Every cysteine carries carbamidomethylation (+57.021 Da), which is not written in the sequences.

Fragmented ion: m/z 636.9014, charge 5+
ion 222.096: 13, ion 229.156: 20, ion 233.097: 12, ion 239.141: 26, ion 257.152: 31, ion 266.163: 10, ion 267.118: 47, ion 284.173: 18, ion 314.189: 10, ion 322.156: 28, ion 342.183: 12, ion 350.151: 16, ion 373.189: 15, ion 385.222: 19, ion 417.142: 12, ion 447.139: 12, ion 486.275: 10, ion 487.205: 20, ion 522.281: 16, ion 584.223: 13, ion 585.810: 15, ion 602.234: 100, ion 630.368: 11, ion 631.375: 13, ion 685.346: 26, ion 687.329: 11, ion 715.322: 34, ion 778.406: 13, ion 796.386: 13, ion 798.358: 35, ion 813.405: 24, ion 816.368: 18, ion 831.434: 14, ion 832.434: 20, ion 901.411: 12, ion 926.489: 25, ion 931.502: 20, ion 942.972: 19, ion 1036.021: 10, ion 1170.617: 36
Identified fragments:
284.173 → y2
385.222 → y3
522.281 → y4
685.346 → y5
813.405 → y6
926.489 → y7
1170.617 → y9
585.810 → y9²⁺
778.406 → y12²⁺
942.972 → y15²⁺
1036.021 → y16²⁺
257.152 → b2
487.205 → b4
602.234 → b5
715.322 → b6
816.368 → b7
266.163 → y2-H2O
796.386 → y6-NH3
239.141 → b2-H2O
584.223 → b5-H2O
798.358 → b7-H2O
229.156 → a2
687.329 → a6
233.097 → internal TM
322.156 → internal YW-CO
350.151 → internal YW
373.189 → internal QPF
417.142 → internal WDD
447.139 → internal TDDD
486.275 → internal QPFL
Assignment: [+42.0106]-ITDDDLTMYWDDVKEQPFLQYHTHK - 0.90
PTMs: acetylation on the N-terminus; Elemental formula: C144H206N34O46S; Theoretical neutral mass: 3179.4546 Da; Precursor error: +5.0 ppm; Backbone bonds with an ion: 15 of 24; Order taken from the database: I1-T2, M8-Y9, D11-V13, K14-Q16, P17-F18, H24-K25

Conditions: Species: Bombyx mori. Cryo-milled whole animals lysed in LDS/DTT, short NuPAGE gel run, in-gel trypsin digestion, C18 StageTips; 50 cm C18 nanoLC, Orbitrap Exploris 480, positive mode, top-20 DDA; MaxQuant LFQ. Sample details: material: whole animal; time: egg, freshly laid (white); stage: egg. Proteolysis: trypsin. The measurements used Orbitrap Exploris 480 as the mass spectrometer and HCD for fragmentation.